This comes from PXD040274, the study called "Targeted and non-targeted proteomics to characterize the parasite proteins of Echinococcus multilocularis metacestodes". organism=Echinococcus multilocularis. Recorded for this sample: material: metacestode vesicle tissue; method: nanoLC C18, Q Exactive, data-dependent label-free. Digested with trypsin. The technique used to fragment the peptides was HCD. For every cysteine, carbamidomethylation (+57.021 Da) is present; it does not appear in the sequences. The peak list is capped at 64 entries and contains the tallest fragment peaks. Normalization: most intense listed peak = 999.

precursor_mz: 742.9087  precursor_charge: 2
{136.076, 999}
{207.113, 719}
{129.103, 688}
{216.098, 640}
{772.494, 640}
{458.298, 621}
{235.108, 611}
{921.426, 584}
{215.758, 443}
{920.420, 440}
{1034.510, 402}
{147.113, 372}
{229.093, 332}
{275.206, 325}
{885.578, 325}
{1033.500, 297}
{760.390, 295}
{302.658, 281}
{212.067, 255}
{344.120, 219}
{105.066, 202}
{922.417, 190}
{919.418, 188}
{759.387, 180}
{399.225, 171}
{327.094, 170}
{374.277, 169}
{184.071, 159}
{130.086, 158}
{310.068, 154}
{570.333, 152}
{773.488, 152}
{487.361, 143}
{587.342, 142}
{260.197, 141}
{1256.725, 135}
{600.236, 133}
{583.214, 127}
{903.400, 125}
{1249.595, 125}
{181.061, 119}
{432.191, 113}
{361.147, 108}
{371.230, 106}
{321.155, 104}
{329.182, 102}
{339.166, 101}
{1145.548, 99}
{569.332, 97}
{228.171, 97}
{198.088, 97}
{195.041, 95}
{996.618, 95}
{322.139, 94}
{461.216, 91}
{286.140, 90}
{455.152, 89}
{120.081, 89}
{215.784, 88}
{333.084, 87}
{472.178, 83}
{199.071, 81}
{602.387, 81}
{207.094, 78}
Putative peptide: NNDQQIGIDIVKK, secure
Modified residues: none
Precursor mass error: +2.3 ppm
Intensity explained: 32%
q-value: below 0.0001
Protein match: Heat shock protein 60 (EmuJ_001190900, A0A068XUP7)
Location: 454-466
Precursor neutral mass: 1483.803 Da
Residues the ladder does not order: G7-I8
Peaks accounted for: 129.103 y1-H2O; 130.086 y1-NH3; 147.113 y1; 212.067 b2-NH3; 229.093 b2; 275.206 y2; 286.140 internal GID; 327.094 b3-NH3; 344.120 b3; 374.277 y3; 399.225 internal IGID; 455.152 b4-NH3; 472.178 b4; 487.361 y4; 583.214 b5-NH3; 600.236 b5; 602.387 y5; 772.494 y7; 885.578 y8; 996.618 y9-NH3; 1256.725 y11
Probable second peptide in the scan: YASQLCGDEPTLK (2+), giving 235.108 b2; 260.197 y2; 322.139 b3; 458.298 y4; 587.342 y5; 759.387 y7; 919.418 y8